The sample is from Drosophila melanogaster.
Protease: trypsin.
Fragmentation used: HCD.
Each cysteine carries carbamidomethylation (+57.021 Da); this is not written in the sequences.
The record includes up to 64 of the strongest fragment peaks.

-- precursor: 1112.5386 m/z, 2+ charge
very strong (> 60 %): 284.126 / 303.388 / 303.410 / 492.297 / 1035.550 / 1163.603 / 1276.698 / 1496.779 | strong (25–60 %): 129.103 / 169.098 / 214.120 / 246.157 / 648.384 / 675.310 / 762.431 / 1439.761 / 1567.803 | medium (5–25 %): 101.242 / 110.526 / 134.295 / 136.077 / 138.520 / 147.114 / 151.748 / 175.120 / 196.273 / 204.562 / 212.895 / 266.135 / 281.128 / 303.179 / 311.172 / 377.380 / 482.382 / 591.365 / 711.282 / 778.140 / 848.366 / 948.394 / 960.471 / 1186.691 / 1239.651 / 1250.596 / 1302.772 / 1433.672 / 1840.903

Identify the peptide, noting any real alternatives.
VNPADCAGYLQCINGVFVAR
Confidence: confident

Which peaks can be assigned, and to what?
1163.603 y(10); 1035.550 y(9); 1276.698 y(11); 1496.779 y(13); 492.297 y(4); 284.126 PAD internal; 762.431 y(7); 214.120 b(2); 648.384 y(6); 246.157 y(2); 169.098 PA internal; 1439.761 y(12); 1567.803 y(14); 175.120 y(1); 948.394 b(9); 311.172 b(3); 136.077 imm. Y; 591.365 y(5); 711.282 b(7)-NH3